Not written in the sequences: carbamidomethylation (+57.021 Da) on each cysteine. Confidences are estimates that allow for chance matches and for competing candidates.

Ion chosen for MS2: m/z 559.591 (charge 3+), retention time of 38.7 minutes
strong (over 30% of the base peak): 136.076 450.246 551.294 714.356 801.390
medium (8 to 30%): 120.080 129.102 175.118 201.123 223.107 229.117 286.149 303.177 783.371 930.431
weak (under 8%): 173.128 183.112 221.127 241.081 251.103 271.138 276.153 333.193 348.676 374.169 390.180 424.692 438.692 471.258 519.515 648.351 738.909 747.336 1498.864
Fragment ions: 175.118 = y1, 303.177 = y2, 450.246 = y3, 551.294 = y4, 276.153 = y4++, 714.356 = y5, 801.390 = y6, 930.431 = y7, 229.117 = b2, 471.258 = b3, 747.336 = b5, 374.169 = b5++, 438.692 = b6++, 286.149 = y2-NH3, 348.676 = y5-H2O++, 783.371 = y6-H2O, 201.123 = a2, 223.107 = internal SY-CO, 251.103 = internal SY, 390.180 = internal K[GG]M[Oxidation], 120.080 = immonium F, 136.076 = immonium Y
Candidate sequences: {"LDK[GG]M[Oxidation]EESYTFQR": "almost certain"}
Elemental formula: C71H109N19O26S
Monoisotopic mass: 1675.7512 Da
Matched intensity: 89%
Cleavages seen: 9 of 11
Source protein: Protein mono-ADP-ribosyltransferase PARP9 (Parp9, Q8CAS9)
Protein positions: 641-652
Residues the ladder does not order: L1-D2, M4-E5

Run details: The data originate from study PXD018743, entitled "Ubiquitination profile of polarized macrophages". organism=Mus musculus. The sample: material: macrophages; treatment: interleukin-4; extract: K-ε-GG ubiquitin remnant peptide enrichment. The proteins were cleaved with trypsin. The mass spectrometer used was Q Exactive, with HCD as the fragmentation method.